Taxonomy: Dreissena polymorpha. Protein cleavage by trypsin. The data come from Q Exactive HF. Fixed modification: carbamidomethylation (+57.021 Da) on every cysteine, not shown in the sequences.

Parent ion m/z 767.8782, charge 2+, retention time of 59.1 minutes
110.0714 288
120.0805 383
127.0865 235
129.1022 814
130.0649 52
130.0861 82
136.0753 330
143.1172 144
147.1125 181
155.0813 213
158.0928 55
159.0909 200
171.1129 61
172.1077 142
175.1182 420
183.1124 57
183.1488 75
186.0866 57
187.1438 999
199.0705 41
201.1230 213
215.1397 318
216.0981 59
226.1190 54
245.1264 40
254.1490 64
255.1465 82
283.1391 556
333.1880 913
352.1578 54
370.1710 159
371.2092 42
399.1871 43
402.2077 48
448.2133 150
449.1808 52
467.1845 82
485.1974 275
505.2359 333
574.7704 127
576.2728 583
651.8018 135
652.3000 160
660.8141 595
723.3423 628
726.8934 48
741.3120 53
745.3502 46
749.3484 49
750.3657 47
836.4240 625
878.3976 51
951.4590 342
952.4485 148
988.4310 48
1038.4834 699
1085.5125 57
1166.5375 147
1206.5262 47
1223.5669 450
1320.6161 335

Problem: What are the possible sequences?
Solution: TLPGQSDLFAGN(+0.98)GTR
How sure: near certain, 99%

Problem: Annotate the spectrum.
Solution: Imm-F 120.0805; PG-CO internal 127.0865; PG internal 155.0813; y1-NH3 158.0928; y1 175.1182; GQ internal 186.0866; a2 187.1438; b2 215.1397; QS internal 216.0981; PGQ internal 283.1391; y3 333.1880; PGQS internal 370.1710; y4 448.2133; PGQSD internal 485.1974; y5 505.2359; y11-H2O++ 574.7704; y6 576.2728; y13-H2O++ 651.8018; y13-NH3++ 652.3000; y13++ 660.8141; y7 723.3423; y8 836.4240; y9 951.4590; y10 1038.4834; y11 1166.5375; y12-NH3 1206.5262; y12 1223.5669; y13 1320.6161

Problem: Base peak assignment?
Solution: The peak at m/z 187.1438 comes from a2, that is, the first 2 residues (TL), charge 1+, minus CO.

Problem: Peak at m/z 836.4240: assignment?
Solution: The ion observed at m/z 836.4240 is y8. It represents the last 8 residues (LFAGNGTR), charge 1+.

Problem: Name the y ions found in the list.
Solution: y1, y3, y4, y5, y6, y7, y8, y9, y10, y11, y12 and y13.